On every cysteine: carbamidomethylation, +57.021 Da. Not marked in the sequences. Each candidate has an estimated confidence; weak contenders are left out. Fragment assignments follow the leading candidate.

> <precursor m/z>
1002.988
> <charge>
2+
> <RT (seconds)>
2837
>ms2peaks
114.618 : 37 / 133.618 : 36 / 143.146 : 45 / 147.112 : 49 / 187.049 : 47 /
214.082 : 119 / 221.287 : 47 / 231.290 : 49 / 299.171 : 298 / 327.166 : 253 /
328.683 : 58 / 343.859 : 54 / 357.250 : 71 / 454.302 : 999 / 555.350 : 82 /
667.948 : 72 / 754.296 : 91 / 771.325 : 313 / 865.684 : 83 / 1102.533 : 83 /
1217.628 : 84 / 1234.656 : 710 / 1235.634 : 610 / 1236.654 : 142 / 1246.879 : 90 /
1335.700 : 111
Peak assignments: 147.11: y1 | 357.25: y3 | 454.30: y4 | 555.35: y5 | 1234.66: y11 | 1335.70: y12 | 214.08: b2 | 327.17: b3 | 771.33: b7 | 1217.63: y11-NH3 | 754.30: b7-NH3 | 299.17: a3
First choice: [Acetyl]-GNIDNNTPYANSFTPPIK - probable
PTMs: acetylation on the N-terminus; Calculated mass: 2003.9589 Da; Protein match: EGF-like repeat and discoidin I-like domain-containing protein 3 (EDIL3, O43854); Location: 273-290; Protein's organism: Homo sapiens; Neutral mass: 2003.961 Da

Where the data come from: Organism of origin: Homo sapiens. The sample was digested using trypsin. Fragmented using HCD.